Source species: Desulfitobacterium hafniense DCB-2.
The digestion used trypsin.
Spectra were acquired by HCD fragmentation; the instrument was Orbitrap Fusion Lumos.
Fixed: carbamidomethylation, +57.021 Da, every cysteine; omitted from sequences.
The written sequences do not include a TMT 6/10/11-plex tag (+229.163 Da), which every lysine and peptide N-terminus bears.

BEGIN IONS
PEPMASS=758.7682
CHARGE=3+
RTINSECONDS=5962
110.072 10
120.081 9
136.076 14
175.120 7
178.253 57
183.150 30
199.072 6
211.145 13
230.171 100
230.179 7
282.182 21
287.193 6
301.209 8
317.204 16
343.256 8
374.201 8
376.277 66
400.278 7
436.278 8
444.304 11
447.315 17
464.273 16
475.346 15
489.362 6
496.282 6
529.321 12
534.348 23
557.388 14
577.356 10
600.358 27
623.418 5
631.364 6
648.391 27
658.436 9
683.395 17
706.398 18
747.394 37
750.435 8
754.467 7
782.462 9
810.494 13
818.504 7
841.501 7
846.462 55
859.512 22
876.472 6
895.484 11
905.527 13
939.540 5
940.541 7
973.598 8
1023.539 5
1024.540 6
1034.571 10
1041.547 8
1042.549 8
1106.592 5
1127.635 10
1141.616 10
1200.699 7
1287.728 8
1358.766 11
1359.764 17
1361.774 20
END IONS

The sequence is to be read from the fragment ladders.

Precursor at m/z 758.7682 and 3+, hence neutral mass 2273.283 Da.

y series, read from the C-terminus, beginning at water plus a proton (19.018):
y1 376.277: +357.259 = K(+229.16)
y2 447.315: +71.038 = A
y3 534.348: +87.033 = S
y4 648.391: +114.043 = N
y6 818.504: +170.113 = possibly A + V, or G + L/I (order not shown)
y7 905.527: +87.023 = S
y8 1034.571: +129.044 = E
Remaining mass between the last y ion and MH+: 1239.72 = a gap, left open

b-ion ladder, read starting at the N-terminus, from a single proton (1.007):
b1 301.209: +300.202 = A with the terminal +229.16
b2 400.278: +99.069 = V
b3 529.321: +129.043 = E
b4 600.358: +71.037 = A
b5 747.394: +147.036 = M(+15.99)
b6 846.462: +99.068 = V
b 1127.635: +281.173 = a gap, left open

The complement of y 1034.571 lies 113.09 from b 1127.635: L/I

The steps fix AVEAM[Oxidation]V(281.173 Da)LES(170.113 Da)NSAK, where a mass stands for residues that they leave open. Any L could be I.

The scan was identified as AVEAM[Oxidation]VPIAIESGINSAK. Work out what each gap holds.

- PIA: calculated 281.174, observed 281.173
- GI: calculated 170.106, observed 170.113
The peptide's calculated mass is 2273.271 Da.

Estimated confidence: 99%
Annotated peaks: [(376.277, "y1"), (447.315, "y2"), (534.348, "y3"), (648.391, "y4"), (818.504, "y6"), (905.527, "y7"), (1034.571, "y8"), (301.209, "b1"), (400.278, "b2"), (529.321, "b3"), (600.358, "b4"), (747.394, "b5"), (846.462, "b6"), (1127.635, "b9"), (631.364, "y4-NH3"), (683.395, "b5-CH4SO"), (782.462, "b6-CH4SO"), (282.182, "PIA internal"), (230.171, "whole tag")]